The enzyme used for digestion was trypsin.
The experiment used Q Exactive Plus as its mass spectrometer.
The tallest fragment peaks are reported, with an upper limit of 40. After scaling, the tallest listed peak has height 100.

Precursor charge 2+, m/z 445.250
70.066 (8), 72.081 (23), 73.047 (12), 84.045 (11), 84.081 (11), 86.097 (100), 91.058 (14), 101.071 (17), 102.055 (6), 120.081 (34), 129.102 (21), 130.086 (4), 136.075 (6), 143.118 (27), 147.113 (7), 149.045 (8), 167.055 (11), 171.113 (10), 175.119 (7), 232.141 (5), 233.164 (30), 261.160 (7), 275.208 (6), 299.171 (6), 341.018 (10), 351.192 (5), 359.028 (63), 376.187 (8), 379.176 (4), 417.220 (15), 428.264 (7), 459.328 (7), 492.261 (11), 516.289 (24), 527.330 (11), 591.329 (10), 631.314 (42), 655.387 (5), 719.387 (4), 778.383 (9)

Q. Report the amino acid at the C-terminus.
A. That is arginine (R).

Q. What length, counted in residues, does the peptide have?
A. The peptide is 8 residues long.

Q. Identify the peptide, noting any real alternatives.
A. GLQVLM[Oxidation]GR (confidence 99%)

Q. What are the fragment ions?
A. 72.081 -> imm V, 84.045 -> imm Q-NH3, 86.097 -> imm L/I, 101.071 -> imm Q, 143.118 -> a2, 171.113 -> b2, 175.119 -> y1, 232.141 -> y2, 299.171 -> b3, 379.176 -> y3, 417.220 -> int. VLM[Oxidation]G, 428.264 -> y4-CH4SO, 492.261 -> y4, 527.330 -> y5-CH4SO, 591.329 -> y5, 655.387 -> y6-CH4SO, 719.387 -> y6

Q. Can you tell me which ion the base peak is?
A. That's imm L/I at m/z 86.097, in other words the immonium ion of leucine or isoleucine.

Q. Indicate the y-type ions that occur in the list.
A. y1, y2, y3, y4, y5 and y6.

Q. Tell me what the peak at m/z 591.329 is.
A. m/z 591.329 represents y5, namely the last 5 residues (VLMGR), charge 1+.